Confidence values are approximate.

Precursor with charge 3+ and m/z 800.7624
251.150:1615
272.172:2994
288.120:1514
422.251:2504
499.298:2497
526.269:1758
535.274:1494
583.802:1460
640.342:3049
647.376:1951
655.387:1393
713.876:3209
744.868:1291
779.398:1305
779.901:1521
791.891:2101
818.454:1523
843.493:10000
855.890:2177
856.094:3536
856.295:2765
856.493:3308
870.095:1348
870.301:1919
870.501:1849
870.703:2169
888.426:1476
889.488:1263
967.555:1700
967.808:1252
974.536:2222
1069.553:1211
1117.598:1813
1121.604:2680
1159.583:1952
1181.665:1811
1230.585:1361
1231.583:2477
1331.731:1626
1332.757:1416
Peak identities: 647.376: y7; 843.493: y9; 422.251: y9²⁺; 974.536: y10; 1121.604: y11; 1331.731: y13; 251.150: b2; 1069.553: b10; 535.274: b10²⁺; 583.802: b11²⁺; 640.342: b12²⁺; 713.876: b13²⁺; 779.398: b14²⁺; 526.269: b10-H2O²⁺; 779.901: b14²⁺ iso1
Assignment: LHTPHGPVETPIFMPVGTVGSVK
Probability: 90%
Could also be: none found
Modifications: none | Formula: C110H174N28O30S | Theoretical neutral mass: 2399.2671 Da | From protein: Queuine tRNA-ribosyltransferase (tgt, A0A7Y4IM07) | Observed mass: 2399.265 Da | Order not shown by the fragments: L1-H2, T3-T10, P15-V16, G17-K23

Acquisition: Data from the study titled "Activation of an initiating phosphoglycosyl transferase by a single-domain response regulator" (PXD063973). Biological source: Myxococcus xanthus DK 1622. Conditions of this sample: strain: DK1622 background; material: cells. Digestion protease: trypsin. Spectra from Orbitrap Exploris 480, fragmentation method HCD.